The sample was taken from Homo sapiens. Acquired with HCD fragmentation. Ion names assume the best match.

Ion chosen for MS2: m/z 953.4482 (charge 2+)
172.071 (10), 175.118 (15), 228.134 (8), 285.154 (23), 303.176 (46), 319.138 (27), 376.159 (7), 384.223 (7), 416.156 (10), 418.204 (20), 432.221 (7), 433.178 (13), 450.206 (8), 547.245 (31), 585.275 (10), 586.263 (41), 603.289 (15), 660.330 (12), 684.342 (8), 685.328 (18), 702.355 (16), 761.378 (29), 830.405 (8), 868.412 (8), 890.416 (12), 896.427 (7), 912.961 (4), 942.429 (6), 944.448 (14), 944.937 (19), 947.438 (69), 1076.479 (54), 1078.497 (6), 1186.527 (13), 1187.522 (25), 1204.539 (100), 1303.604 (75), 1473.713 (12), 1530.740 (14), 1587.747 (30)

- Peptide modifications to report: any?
  The answer is yes: acetylation on K6.

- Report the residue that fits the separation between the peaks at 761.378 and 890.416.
  Between the peaks lies a gap of 129.038, matching glutamate (E), for which the residue mass is 129.043.

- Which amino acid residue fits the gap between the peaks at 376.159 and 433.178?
  Here the gap is 57.019, a match for glycine (G) with its residue mass of 57.021.

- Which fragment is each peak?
  175.12 y1
303.18 y3
418.20 y4
547.25 y5
660.33 y6
761.38 y7
890.42 y8
947.44 y9
1076.48 y10
1204.54 y11
1303.60 y12
1473.71 y13
1530.74 y14
1587.75 y15
896.43 y17^2+
172.07 b2
319.14 b3
376.16 b4
433.18 b5
603.29 b6
702.36 b7
830.41 b8
1186.53 y11-18
1187.52 y11-17
416.16 b5-17
585.28 b6-18
586.26 b6-17
684.34 b7-18
685.33 b7-17
942.43 b9-17
944.45 precursor-18^2+
944.94 precursor-17^2+
228.13 GK[Acetyl] internal
285.15 GGK[Acetyl] internal
384.22 GGK[Acetyl]V internal
432.22 FGGK[Acetyl] internal

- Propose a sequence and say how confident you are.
  NGFGGK[Acetyl]VQEGETIEDGAR (prob. 0.99)

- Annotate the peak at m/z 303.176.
  Peak m/z 303.176 -> y3: the last 3 residues (GAR), charge 1+.

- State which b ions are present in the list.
  b2, b3, b4, b5, b6, b7 and b8.

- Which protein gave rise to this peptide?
  Oxidized purine nucleoside triphosphate hydrolase (NUDT1, P36639), residues 33 to 50.

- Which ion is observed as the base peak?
  The peak at m/z 1204.539 belongs to y11, i.e. the last 11 residues (QEGETIEDGAR), charge 1+.